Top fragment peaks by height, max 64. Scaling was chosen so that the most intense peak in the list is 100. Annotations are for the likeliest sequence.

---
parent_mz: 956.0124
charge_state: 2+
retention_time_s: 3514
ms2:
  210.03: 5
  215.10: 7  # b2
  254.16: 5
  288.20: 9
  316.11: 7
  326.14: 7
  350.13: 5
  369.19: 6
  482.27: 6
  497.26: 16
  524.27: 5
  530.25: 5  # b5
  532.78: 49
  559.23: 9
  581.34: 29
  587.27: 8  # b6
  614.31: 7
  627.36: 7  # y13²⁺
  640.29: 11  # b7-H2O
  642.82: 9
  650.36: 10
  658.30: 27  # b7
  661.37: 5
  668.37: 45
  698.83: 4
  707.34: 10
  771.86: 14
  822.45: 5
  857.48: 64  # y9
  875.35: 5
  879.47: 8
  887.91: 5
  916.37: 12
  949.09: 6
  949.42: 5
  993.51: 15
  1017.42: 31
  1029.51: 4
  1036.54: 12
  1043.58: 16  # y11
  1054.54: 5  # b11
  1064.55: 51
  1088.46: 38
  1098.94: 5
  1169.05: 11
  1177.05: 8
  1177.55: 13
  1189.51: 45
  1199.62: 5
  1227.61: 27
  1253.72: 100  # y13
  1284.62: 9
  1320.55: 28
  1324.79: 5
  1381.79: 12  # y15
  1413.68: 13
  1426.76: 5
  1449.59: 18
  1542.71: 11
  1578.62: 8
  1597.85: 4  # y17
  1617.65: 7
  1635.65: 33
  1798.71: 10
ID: DVVDTGAPISVPVGTGTLGR (prob. 0.90)
Mods: none; Molecular formula: C82H139N23O29; Error: -0.3 ppm; Explained intensity: 27%; Bonds covered: 7 of 19; Protein: ATP synthase subunit beta (atpD, P26527); Position in protein: 80-99; Protein's organism: Synechocystis sp.; Cleavage: one end was not made by the enzyme; Order taken from the database: D1-V2, D4-T5, P8-I9, S10-V11, P12-R20

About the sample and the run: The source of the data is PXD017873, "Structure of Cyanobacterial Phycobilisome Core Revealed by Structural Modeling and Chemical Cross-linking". Species sampled: Synechocystis sp. PCC 6803 substr. GT-S. The sample: treatment: BS3 chemical cross-linking. Protease used: trypsin. Mass spectrometer used: Q Exactive HF.